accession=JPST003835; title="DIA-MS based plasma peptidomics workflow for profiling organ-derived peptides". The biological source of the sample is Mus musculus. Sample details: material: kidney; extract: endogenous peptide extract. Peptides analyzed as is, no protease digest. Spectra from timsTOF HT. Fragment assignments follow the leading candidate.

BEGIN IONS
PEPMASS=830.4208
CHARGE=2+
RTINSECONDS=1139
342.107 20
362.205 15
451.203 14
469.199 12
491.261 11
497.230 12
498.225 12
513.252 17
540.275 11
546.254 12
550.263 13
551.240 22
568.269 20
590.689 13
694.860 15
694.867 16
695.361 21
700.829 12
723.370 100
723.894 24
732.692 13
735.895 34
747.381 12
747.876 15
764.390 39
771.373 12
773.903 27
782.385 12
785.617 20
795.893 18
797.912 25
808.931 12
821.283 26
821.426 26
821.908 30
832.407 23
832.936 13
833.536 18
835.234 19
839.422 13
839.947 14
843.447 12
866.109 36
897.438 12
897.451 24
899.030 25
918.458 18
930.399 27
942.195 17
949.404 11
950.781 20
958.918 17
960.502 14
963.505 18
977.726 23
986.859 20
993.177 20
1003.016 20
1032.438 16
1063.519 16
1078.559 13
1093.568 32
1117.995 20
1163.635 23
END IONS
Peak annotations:
362.205  y3 +KTN
839.422  y7
694.860  y13²⁺
723.370  y14²⁺ +G
497.230  b5
568.269  b6 +A
764.390  b8 +PV
550.263  b6-H2O
551.240  b6-NH3
540.275  a6
821.908  parent-NH3²⁺
695.361  y13²⁺ 13C
Best match: DVGPQAPVGSVYQKTN (confidence 90%)
Modifications: none; Elemental formula: C72H114N20O25; Precursor mass error: +0.4 ppm; Cleavages seen: 7 of 15; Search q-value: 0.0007; Measured neutral mass: 1658.827 Da